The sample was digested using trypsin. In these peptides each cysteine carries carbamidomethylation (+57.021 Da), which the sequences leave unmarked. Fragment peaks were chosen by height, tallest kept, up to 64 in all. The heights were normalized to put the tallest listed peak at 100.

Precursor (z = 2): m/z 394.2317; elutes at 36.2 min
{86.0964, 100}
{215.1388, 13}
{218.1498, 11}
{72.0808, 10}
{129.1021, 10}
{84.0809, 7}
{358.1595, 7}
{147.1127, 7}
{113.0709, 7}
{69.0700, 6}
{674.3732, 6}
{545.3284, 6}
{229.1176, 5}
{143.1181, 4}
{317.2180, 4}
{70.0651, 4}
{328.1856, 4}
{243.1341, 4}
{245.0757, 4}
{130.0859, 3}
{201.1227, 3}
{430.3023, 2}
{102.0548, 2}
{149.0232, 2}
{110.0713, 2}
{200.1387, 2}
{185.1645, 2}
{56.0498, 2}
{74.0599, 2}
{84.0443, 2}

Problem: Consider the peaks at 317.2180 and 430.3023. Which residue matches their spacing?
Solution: The match is leucine or isoleucine (L/I): gap 113.0843, residue mass 113.0841.

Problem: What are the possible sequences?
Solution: IEDLVAK (good) / LEDIVAK (speculative)
Mass alone cannot separate the I and L versions.

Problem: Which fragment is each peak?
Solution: 147.1127 y1, 218.1498 y2, 317.2180 y3, 430.3023 y4, 545.3284 y5, 674.3732 y6, 243.1341 b2, 358.1595 b3, 129.1021 y1-H2O, 130.0859 y1-NH3, 200.1387 y2-H2O, 201.1227 y2-NH3, 215.1388 a2, 229.1176 int DL, 245.0757 int ED, 328.1856 int DLV, 72.0808 imm V, 84.0443 imm E-H2O, 84.0809 imm K-NH3, 86.0964 imm L/I, 102.0548 imm E